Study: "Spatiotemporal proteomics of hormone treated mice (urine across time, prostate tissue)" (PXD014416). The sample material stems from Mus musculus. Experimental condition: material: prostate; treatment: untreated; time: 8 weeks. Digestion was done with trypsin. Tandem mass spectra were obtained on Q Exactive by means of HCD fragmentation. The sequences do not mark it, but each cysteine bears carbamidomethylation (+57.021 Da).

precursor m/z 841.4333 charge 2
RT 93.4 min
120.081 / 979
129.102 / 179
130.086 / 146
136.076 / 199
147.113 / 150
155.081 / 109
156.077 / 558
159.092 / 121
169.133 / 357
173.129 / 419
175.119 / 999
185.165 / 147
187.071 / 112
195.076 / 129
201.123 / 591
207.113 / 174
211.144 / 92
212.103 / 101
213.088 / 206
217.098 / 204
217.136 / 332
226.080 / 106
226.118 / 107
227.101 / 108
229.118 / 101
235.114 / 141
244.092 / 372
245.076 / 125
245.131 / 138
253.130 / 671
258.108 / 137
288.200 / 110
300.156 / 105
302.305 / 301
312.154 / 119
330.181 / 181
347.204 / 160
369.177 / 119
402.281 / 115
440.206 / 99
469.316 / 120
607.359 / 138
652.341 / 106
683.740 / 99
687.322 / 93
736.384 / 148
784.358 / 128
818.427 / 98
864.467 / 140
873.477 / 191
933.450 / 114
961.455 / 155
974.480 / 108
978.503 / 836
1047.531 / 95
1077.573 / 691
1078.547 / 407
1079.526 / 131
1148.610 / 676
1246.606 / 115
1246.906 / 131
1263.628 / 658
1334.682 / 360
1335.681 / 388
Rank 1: FSLADAVNQEFLATR, 99%
Mods: none; Calculated monoisotopic mass: 1680.8471 Da; Error: +2.9 ppm; Cleavages seen: 9 of 14; Taxon: Mus musculus; Observed mass: 1680.852 Da; Residues the ladder does not order: F1-L3, Q9-E10, F11-L12, A13-T14
Ions assigned:
* 175.119 = y1
* 120.081 = imm(F)
* 978.503 = y8
* 1077.573 = y9
* 1148.610 = y10
* 1263.628 = y11
* 201.123 = SL internal
* 173.129 = SL-28 internal
* 1335.681 = y12 isotope
* 1334.682 = y12
* 217.098 = b2-18
* 330.181 = b3-18
* 207.113 = a2
* 347.204 = y3
* 864.467 = y7
* 607.359 = y5
* 258.108 = QE internal
* 1246.606 = y11-17
* 187.071 = AD internal
* 300.156 = LAD internal